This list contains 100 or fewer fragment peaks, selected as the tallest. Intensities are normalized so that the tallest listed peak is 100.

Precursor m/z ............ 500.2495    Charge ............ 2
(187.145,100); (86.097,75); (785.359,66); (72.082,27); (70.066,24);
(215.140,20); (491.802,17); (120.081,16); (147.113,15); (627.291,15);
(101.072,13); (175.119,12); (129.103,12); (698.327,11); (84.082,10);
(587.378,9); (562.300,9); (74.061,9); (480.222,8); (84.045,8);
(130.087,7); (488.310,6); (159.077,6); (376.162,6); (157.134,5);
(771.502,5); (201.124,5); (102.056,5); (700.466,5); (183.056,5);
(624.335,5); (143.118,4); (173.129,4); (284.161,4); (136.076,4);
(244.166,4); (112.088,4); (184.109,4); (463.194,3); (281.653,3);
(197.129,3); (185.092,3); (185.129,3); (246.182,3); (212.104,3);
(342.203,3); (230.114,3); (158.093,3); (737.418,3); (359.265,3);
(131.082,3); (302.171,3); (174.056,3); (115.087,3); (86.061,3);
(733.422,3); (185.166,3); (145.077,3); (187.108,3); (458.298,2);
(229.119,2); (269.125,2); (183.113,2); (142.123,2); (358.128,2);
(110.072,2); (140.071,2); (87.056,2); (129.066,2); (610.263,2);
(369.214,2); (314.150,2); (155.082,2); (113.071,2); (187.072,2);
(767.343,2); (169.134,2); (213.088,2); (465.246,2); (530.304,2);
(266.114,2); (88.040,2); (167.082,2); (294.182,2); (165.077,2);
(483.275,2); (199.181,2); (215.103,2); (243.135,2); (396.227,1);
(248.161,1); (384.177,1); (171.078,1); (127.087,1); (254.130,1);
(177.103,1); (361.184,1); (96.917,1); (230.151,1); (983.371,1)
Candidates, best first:
1) TLSAFSW[+31.9898]R (prob. 90%)
Formula: C45H66N12O14
Calculated mass: 998.4821 Da
Cleavages seen: 5 of 7
Measured neutral mass: 998.484 Da
Fragment assignments:
a1+ 74.061
imm. L/I 86.097
imm. R-NH3 112.088
imm. F 120.081
SA-CO internal 131.082
y1-NH3+ 158.093
SA internal 159.077
LS-CO internal 173.129
y1+ 175.119
LS-H2O internal 183.113
a2+ 187.145
b2-H2O+ 197.129
LS internal 201.124
b2+ 215.140
b3-H2O+ 284.161
b3+ 302.171
y4++ 314.150
y2-NH3+ 376.162
y6-H2O++ 384.177
y3-NH3+ 463.194
y3+ 480.222
y4-NH3+ 610.263
y4+ 627.291
y5+ 698.327
y6-H2O+ 767.343
y6+ 785.359

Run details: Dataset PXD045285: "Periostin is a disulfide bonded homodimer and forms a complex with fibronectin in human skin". The sample was prepared from Homo sapiens. Sample conditions: material: skin; fraction: upper gel band. For digestion, trypsin was used. Run on Orbitrap Eclipse, fragmented with HCD.